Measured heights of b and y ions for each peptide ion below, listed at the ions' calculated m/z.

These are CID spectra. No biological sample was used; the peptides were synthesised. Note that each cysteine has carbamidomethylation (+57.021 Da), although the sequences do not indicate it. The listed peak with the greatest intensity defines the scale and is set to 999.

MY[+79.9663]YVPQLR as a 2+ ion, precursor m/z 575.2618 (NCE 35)
288.203 20 y2
375.077 170 b2
416.262 20 y3
509.742 10 y7++
513.314 999 y4
538.141 320 b3
612.383 80 y5
637.209 420 b4
734.262 10 b5
775.446 220 y6
862.320 10 b6
975.405 20 b7
1018.476 50 y7

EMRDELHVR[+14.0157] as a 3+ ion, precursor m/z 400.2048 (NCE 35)
189.135 160 y1
213.135 490 y3++
269.677 999 y4++
288.203 509 y2
331.134 20 b5++
334.198 240 y5++
387.676 40 b6++
391.711 230 y6++
425.262 450 y3
456.206 150 b7++
469.762 50 y7++
505.740 20 b8++
532.218 210 b4
535.282 40 y8++
538.346 30 y4
661.261 380 b5
774.345 120 b6

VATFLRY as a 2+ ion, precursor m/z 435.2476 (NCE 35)
171.113 310 b2
182.081 160 y1
272.160 110 b3
299.671 10 y4++
338.182 70 y2
344.711 70 b6++
350.195 220 y5++
385.713 40 y6++
419.229 50 b4
451.266 210 y3
532.313 40 b5
598.335 230 y4
688.414 260 b6
699.382 999 y5
770.420 130 y6

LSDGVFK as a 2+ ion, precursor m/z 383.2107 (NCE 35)
147.113 30 y1
201.123 330 b2
294.181 60 y2
316.150 30 b3
326.669 20 y6++
373.172 40 b4
393.250 10 y3
450.271 120 y4
472.240 20 b5
565.298 999 y5
619.309 30 b6
652.330 779 y6